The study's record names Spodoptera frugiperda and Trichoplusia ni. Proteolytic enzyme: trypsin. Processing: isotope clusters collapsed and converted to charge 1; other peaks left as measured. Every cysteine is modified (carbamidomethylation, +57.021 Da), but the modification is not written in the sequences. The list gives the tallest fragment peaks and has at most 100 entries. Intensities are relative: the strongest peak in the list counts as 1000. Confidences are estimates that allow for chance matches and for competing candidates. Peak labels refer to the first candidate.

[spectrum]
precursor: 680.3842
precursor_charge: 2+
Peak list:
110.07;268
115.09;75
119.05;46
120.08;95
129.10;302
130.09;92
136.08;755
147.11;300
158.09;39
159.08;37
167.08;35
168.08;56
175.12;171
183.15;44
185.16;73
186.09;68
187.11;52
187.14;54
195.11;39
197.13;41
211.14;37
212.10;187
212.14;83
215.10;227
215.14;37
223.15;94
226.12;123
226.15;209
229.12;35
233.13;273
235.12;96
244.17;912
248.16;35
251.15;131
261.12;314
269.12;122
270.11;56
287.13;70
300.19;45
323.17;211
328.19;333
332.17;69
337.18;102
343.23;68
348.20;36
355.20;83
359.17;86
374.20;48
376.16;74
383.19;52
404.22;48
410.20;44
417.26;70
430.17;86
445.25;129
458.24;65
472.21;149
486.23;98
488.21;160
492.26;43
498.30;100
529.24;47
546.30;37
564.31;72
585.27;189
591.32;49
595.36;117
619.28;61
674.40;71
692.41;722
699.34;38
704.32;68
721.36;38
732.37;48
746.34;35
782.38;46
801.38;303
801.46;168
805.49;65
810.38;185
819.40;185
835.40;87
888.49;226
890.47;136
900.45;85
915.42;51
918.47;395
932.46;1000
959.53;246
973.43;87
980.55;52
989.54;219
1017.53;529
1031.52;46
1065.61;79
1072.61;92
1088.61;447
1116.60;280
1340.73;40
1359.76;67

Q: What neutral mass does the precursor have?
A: Taking the proton mass 1.00728 off the m/z and then multiplying by 2 gives 1358.754 Da.

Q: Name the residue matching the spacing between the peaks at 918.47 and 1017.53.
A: A difference of 99.06 is observed; it matches valine (V), residue mass 99.07.

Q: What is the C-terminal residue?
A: Lysine, K.

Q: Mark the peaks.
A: {"147.11": "y1 +K", "244.17": "y2 +P", "343.23": "y3 +V", "472.21": "b4", "619.28": "b5 +F", "732.37": "b6 +L", "819.40": "b7 +S", "410.20": "b7 2+", "918.47": "b8 +V", "1017.53": "b9 +V", "1116.60": "b10 +V", "129.10": "y1-H2O", "130.09": "y1-NH3", "226.15": "y2-H2O", "801.38": "b7-H2O", "900.45": "b8-H2O", "890.47": "a8", "989.54": "a9", "1088.61": "a10", "1359.76": "precursor", "300.19": "internal LSV", "120.08": "imm. F"}

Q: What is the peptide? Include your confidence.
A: RAEDFLSVVVPK
Certainty: firm, 99%